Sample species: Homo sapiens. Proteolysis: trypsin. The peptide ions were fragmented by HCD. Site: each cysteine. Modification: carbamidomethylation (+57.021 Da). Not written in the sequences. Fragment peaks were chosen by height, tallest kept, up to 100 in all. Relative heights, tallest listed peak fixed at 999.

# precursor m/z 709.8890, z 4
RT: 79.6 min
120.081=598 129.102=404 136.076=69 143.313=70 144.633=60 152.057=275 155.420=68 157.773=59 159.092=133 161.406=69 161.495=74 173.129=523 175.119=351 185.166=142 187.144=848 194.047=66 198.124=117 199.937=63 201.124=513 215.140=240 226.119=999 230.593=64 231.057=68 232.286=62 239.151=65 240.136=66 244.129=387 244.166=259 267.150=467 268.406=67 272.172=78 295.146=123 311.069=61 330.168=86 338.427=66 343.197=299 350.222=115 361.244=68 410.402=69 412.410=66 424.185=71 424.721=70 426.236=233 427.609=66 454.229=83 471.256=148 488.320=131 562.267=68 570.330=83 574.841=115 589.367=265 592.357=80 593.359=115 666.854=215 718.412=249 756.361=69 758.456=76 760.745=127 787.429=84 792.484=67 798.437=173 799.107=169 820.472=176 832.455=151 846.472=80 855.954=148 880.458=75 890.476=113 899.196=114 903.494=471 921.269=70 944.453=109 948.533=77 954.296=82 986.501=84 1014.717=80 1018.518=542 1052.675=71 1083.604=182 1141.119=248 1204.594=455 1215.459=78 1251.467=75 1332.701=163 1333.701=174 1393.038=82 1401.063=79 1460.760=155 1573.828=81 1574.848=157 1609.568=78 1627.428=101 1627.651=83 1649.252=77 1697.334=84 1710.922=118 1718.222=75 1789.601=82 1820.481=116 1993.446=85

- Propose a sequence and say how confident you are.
  [Carbamyl]-SIVTLDGGKLVHLQKWDGQETTLVR 99%

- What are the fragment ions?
  175.119 [y1 +R], 488.320 [y4 +TLV], 589.367 [y5 +T], 718.412 [y6 +E], 846.472 [y7 +Q], 903.494 [y8 +G], 1018.518 [y9 +D], 1204.594 [y10 +W], 1332.701 [y11 +K], 666.854 [y11++], 1460.760 [y12 +Q], 1573.828 [y13 +L], 787.429 [y13++], 1710.922 [y14 +H], 855.954 [y14++], 760.745 [y20+++], 798.437 [y21+++ +L], 244.129 [b2 +[Carbamyl]-SI], 343.197 [b3 +V], 226.119 [b2-H2O], 426.236 [b4-H2O], 330.168 [int TLD], 350.222 [int LVH], 159.092 [Imm-W], 1333.701 [y11 isotope]

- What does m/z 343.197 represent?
  m/z 343.197 = b3; the first 3 residues (SIV), charge 1+.

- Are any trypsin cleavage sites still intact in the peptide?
  2 in total, after K9 and K15.

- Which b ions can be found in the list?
  b2 and b3.